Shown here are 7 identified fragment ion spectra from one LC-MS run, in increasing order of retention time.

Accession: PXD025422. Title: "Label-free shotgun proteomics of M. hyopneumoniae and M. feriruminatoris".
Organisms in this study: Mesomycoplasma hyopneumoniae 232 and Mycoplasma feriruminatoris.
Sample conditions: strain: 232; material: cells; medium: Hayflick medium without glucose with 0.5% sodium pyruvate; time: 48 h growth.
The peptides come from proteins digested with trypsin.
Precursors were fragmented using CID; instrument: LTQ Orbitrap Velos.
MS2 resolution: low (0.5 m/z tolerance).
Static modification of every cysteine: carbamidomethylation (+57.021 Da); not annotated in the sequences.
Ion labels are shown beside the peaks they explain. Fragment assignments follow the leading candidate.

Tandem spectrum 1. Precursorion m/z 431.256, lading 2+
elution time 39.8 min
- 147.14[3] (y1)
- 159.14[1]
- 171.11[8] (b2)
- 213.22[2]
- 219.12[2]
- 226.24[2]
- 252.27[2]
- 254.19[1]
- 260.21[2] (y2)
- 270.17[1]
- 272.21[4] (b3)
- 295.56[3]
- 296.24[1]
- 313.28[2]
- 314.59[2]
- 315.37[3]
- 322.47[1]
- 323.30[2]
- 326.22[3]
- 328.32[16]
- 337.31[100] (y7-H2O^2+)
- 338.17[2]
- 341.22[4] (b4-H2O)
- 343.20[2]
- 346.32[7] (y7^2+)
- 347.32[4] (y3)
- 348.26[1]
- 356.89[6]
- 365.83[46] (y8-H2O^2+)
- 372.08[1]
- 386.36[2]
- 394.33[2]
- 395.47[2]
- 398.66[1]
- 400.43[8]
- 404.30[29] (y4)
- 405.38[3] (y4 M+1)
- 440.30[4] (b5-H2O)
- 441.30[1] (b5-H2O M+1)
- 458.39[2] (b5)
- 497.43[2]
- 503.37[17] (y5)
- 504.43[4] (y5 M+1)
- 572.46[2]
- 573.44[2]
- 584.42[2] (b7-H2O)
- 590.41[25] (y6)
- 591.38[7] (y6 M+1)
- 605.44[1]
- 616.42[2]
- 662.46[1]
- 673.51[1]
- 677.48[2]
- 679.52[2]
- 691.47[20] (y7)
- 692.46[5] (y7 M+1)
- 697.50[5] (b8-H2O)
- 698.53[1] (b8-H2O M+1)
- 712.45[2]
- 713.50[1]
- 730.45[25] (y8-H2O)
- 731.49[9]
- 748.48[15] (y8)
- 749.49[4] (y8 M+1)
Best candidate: LGTSVGSLK (almost certain, 99%)
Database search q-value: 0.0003

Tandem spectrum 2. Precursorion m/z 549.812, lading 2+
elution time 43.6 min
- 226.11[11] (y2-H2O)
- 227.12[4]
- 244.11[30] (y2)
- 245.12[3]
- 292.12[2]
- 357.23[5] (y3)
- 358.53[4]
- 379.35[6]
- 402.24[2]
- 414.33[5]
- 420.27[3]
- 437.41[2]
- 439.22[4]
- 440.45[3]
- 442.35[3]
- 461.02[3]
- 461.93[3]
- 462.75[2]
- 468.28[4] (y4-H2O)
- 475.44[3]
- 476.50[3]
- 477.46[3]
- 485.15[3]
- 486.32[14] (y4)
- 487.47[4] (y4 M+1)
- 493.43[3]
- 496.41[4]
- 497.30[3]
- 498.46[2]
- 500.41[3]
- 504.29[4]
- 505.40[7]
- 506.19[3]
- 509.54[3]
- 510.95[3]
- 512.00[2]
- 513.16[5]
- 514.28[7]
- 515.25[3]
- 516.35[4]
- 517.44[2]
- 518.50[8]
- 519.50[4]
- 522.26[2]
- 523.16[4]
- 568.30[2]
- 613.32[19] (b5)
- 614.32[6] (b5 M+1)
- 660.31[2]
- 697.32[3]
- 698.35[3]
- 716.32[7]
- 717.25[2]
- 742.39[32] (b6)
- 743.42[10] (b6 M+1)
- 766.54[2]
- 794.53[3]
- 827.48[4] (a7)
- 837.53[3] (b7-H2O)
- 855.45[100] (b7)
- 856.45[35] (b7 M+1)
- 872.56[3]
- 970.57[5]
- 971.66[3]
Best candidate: LLDRDEIPK (almost certain, 98%)
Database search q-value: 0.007

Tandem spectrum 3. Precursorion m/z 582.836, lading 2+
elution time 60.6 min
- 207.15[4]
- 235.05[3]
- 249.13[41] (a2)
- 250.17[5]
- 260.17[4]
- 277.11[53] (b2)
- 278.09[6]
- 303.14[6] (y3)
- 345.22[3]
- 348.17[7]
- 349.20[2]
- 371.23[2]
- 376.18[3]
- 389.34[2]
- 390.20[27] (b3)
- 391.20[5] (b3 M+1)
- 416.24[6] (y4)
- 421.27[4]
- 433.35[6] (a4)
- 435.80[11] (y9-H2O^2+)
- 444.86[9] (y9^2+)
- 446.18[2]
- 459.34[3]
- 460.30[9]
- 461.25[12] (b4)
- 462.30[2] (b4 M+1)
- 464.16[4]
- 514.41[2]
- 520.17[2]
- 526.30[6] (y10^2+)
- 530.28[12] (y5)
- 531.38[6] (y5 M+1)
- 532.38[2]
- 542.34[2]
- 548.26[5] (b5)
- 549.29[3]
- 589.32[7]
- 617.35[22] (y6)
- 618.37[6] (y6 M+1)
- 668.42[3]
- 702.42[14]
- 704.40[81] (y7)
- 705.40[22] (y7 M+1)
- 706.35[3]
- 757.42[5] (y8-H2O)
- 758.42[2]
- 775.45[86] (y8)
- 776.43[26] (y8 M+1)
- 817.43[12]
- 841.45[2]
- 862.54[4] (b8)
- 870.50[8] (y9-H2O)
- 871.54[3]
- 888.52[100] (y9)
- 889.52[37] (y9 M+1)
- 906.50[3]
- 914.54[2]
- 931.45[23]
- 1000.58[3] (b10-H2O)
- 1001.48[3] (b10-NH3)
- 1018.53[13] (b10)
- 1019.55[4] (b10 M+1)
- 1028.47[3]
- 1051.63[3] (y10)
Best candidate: LYLASSNIGVK (almost certain, 99%)
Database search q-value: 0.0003

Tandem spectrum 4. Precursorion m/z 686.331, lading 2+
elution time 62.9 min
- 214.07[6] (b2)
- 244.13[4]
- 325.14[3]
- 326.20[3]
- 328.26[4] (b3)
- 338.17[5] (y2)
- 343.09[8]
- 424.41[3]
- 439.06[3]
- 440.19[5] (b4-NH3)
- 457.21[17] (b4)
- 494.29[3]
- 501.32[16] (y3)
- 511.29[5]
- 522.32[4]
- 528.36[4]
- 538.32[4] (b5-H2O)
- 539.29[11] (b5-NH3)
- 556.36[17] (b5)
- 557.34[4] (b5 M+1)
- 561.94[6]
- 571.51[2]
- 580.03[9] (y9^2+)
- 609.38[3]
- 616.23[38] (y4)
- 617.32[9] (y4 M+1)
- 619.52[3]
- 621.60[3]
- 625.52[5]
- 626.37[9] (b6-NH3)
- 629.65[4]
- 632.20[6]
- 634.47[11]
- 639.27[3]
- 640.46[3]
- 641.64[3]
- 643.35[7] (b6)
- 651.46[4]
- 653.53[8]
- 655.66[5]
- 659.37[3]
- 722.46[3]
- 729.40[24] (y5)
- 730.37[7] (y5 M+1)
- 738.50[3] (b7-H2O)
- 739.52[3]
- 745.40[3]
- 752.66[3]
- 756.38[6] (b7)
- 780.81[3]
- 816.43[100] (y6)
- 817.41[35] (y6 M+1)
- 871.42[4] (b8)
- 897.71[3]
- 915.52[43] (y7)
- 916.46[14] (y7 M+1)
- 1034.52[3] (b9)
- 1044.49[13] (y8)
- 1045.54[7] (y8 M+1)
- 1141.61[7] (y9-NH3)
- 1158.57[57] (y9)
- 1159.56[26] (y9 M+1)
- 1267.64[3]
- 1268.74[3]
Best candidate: NVNEVSLDYYR (almost certain, 99%)
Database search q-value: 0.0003

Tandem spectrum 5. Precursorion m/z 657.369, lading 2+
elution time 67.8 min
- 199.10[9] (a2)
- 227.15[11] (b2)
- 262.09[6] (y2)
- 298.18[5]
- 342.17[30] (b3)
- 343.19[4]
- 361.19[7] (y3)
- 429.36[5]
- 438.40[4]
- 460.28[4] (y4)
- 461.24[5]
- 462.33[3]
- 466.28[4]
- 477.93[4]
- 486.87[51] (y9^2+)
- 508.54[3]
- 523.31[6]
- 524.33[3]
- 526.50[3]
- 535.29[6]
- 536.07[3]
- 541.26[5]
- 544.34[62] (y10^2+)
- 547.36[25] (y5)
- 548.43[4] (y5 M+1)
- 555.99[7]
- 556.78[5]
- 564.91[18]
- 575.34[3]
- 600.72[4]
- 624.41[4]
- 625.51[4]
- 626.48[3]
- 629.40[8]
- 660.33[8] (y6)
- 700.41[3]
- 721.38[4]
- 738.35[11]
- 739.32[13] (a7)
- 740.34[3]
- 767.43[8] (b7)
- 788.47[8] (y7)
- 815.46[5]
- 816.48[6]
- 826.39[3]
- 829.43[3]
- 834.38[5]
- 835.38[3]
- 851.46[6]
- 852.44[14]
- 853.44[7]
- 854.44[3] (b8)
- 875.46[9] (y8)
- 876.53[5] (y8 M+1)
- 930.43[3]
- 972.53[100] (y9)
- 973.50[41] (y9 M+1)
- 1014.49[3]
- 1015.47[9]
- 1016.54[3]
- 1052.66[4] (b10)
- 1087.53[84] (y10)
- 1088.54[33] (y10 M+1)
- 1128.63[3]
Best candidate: LLDPSQISVVDK (almost certain, 99%)
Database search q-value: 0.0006

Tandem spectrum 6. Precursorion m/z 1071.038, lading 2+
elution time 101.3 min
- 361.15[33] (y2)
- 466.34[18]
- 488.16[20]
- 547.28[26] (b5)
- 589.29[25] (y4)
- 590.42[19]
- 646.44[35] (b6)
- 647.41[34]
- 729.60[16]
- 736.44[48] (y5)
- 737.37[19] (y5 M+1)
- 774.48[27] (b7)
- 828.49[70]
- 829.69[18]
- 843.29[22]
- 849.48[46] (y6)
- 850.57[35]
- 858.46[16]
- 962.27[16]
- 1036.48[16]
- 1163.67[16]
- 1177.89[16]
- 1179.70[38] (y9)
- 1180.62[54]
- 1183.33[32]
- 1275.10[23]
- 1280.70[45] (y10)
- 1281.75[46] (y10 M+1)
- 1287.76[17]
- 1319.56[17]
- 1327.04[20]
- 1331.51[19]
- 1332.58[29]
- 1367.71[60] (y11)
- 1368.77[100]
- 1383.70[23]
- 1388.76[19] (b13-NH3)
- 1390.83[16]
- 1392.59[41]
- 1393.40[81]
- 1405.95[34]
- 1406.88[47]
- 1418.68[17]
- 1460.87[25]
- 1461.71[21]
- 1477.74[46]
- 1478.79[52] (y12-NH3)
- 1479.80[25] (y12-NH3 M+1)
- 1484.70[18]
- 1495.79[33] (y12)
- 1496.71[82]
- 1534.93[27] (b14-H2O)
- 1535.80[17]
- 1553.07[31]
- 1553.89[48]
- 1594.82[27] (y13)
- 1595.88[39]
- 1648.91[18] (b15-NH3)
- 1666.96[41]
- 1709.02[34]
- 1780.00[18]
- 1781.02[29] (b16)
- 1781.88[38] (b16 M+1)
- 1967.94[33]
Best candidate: AYQALVQSTNTDLFLDWR (almost certain, 99%)
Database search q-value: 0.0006

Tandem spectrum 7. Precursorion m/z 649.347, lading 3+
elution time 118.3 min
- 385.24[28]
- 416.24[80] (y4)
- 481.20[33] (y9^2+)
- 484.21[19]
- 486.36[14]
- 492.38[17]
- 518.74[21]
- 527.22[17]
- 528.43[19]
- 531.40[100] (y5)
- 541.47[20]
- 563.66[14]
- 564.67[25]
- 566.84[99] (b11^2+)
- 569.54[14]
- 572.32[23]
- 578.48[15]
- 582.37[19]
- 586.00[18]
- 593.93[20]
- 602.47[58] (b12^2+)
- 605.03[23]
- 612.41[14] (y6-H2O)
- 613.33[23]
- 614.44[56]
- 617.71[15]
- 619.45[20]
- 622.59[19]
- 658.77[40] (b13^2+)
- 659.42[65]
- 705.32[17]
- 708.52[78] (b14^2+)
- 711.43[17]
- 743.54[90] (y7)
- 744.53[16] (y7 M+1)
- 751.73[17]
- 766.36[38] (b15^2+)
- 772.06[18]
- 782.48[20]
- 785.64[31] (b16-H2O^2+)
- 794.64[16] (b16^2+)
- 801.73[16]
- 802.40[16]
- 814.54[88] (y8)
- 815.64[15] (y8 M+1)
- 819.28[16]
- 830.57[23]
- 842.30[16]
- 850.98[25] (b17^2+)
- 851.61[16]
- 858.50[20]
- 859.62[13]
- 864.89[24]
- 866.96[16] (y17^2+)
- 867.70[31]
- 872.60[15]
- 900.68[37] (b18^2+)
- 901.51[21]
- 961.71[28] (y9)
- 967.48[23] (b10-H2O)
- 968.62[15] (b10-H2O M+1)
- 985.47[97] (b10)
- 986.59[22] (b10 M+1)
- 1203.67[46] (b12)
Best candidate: NVGIGNDDSLFALVDGIVK (highly likely, 90%)
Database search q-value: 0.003